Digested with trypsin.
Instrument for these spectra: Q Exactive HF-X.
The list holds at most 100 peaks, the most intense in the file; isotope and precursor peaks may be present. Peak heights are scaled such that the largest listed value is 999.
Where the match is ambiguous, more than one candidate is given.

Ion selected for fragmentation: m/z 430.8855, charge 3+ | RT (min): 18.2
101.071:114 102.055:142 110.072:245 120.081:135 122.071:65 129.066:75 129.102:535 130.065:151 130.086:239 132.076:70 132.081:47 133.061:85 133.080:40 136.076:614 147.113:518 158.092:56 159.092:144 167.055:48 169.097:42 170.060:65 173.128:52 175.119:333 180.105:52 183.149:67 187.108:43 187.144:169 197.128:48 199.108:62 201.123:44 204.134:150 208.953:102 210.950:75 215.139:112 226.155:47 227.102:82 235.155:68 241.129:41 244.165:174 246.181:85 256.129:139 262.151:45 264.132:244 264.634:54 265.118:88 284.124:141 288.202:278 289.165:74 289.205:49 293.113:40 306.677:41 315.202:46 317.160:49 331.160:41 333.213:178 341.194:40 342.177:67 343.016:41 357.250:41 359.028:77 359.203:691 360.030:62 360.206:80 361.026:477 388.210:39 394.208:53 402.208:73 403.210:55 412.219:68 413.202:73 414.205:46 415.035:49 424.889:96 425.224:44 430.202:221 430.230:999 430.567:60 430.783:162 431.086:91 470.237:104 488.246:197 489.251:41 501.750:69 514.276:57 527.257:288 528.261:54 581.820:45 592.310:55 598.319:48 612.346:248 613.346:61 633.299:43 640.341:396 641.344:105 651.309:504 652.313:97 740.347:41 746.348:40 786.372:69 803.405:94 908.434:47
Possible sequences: {"SRGEPLYEPSR": "high, 99%"}
Chemical formula: C55H87N17O19
Calculated mass: 1289.6364 Da
Precursor mass error: -1.3 ppm
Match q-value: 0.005
Measured neutral mass: 1289.635 Da
Peak labels: y3 at 359.203 | Y immonium at 136.076 | y5 at 651.309 | b6 at 640.341 | y1 at 175.119 | b5 at 527.257 | a6 at 612.346 | b5++ at 264.132 | y4 at 488.246 | E immonium at 102.055 | internal-GEP at 284.124 | b6 isotope at 641.344 | y4-H2O at 470.237 | y5 isotope at 652.313 | b7 at 803.405 | y3 isotope at 360.206 | b7++ at 402.208 | b7-NH3 at 786.372 | y3-NH3 at 342.177 | a6 isotope at 613.346 | y1-NH3 at 158.092 | b5++ isotope at 264.634 | b5 isotope at 528.261 | y3++ at 180.105 | y2 at 262.151 | y5-H2O at 633.299 | y4 isotope at 489.251 | y3-H2O at 341.194